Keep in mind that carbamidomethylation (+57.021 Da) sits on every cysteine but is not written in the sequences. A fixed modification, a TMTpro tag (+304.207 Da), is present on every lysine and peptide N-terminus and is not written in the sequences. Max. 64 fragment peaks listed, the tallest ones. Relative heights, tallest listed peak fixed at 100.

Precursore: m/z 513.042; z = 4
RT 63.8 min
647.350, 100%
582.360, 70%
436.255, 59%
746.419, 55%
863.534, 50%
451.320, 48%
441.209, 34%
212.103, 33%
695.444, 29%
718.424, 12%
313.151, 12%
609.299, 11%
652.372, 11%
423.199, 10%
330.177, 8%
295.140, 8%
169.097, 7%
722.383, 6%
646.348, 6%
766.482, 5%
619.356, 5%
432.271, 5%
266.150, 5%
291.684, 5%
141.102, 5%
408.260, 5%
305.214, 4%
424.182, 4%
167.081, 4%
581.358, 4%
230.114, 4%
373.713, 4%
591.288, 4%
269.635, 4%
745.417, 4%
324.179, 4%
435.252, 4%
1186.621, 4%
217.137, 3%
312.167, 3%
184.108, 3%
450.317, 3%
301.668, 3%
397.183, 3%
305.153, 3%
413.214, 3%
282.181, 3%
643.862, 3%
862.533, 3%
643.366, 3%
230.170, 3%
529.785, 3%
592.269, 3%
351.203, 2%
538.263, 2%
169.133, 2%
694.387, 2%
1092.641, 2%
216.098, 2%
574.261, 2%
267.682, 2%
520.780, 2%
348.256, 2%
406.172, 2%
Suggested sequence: MPNVPNTQPAIMK
Conf.: confident, 99%
PTMs: only the fixed ones | Backbone bonds with an ion: 9 of 12 | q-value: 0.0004 | Protein: Secretory carrier-associated membrane protein 1 (Scamp1, Q8K021) | Organism: Mus musculus | Precursor neutral mass: 2048.139 Da
Fragment ions:
647.350, 100% = b3
582.360, 70% = y2
436.255, 59% = b1
746.419, 55% = b4
863.534, 50% = y5
451.320, 48% = y1
441.209, 34% = internal PNTQ
212.103, 33% = internal PN
695.444, 29% = y3
718.424, 12% = a4
313.151, 12% = internal PNT
609.299, 11% = internal PNTQPA
652.372, 11% = y9^2
423.199, 10% = ?
330.177, 8% = ?
295.140, 8% = internal PNT-18
169.097, 7% = internal PA
722.383, 6% = ?
646.348, 6% = ?
766.482, 5% = y4
619.356, 5% = a3
432.271, 5% = y5^2
266.150, 5% = ?
291.684, 5% = y2^2
141.102, 5% = internal PA-28
408.260, 5% = a1
305.214, 4% = cleaved tag
424.182, 4% = ?
167.081, 4% = ?
581.358, 4% = ?
230.114, 4% = internal TQ
373.713, 4% = ?
591.288, 4% = ?
269.635, 4% = ?
745.417, 4% = ?
324.179, 4% = ?
435.252, 4% = ?
1186.621, 4% = b8
217.137, 3% = ?
312.167, 3% = ?
184.108, 3% = internal PN-28
450.317, 3% = ?
301.668, 3% = ?
397.183, 3% = ?
305.153, 3% = ?
413.214, 3% = ?
282.181, 3% = internal PAI
643.862, 3% = y9-17^2
862.533, 3% = ?
643.366, 3% = y9-18^2
230.170, 3% = ?
529.785, 3% = ?
592.269, 3% = ?
351.203, 2% = ?
538.263, 2% = internal PNTQP
169.133, 2% = ?
694.387, 2% = ?
1092.641, 2% = y7
216.098, 2% = internal NT
574.261, 2% = ?
267.682, 2% = ?
520.780, 2% = ?
348.256, 2% = ?
406.172, 2% = ?

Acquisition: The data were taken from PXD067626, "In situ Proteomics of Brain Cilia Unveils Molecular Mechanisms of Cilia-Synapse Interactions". Sample from Mus musculus. Recorded for this sample: extract: streptavidin-enriched biotinylated proteins; fraction: fraction 10. The sample was digested using trypsin. MS/MS fragmentation: HCD.